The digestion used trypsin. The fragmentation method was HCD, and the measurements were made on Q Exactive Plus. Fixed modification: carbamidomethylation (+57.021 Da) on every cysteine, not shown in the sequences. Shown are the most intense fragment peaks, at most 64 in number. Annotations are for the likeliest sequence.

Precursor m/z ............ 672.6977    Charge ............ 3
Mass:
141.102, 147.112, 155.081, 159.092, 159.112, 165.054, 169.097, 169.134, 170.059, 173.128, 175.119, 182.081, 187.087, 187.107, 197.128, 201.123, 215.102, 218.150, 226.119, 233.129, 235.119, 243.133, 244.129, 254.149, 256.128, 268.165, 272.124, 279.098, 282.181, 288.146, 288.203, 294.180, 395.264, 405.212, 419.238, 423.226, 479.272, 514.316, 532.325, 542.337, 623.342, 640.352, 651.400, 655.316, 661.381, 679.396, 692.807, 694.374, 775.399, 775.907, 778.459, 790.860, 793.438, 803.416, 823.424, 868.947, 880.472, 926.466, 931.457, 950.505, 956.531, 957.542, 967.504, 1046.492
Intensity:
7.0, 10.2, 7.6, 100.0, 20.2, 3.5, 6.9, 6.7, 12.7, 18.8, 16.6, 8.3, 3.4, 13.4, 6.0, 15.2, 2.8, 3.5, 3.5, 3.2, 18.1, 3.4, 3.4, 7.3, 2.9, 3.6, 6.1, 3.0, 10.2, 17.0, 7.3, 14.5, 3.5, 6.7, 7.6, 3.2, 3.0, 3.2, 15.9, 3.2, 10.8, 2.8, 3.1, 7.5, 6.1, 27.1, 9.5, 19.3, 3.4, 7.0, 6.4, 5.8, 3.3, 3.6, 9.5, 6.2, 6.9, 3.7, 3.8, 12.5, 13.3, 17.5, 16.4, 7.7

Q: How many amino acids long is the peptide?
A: Its length is 19 residues.

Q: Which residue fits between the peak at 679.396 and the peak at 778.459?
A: A residue mass of 99.068, that of valine (V), matches the observed gap of 99.063.

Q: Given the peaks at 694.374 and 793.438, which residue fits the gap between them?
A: The gap is 99.064, which matches valine (V), residue mass 99.068.

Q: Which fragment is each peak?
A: 147.112 y1, 226.119 internal GVS-H2O, 235.119 b2, 244.129 internal GVS, 272.124 internal VDG, 282.181 internal PAL, 288.146 b3-H2O, 294.180 y2, 395.264 internal PALL, 405.212 y3-H2O, 419.238 b4, 423.226 y3, 514.316 b5-H2O, 532.325 b5, 623.342 y5, 651.400 a6, 661.381 b6-H2O, 679.396 b6, 694.374 y6, 778.459 b7, 793.438 y7, 880.472 y8, 950.505 b9, 967.504 y9

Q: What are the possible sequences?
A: {"HPALLFVDGVSSVASLEFK": "confident"}

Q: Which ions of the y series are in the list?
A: y1, y2, y3, y5, y6, y7, y8 and y9.

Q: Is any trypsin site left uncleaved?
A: Count: 0.

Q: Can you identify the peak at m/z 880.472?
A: m/z 880.472 = y8; the last 8 residues (SVASLEFK), charge 1+.

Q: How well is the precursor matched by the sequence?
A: Expected m/z 672.6982; deviation -0.7 ppm.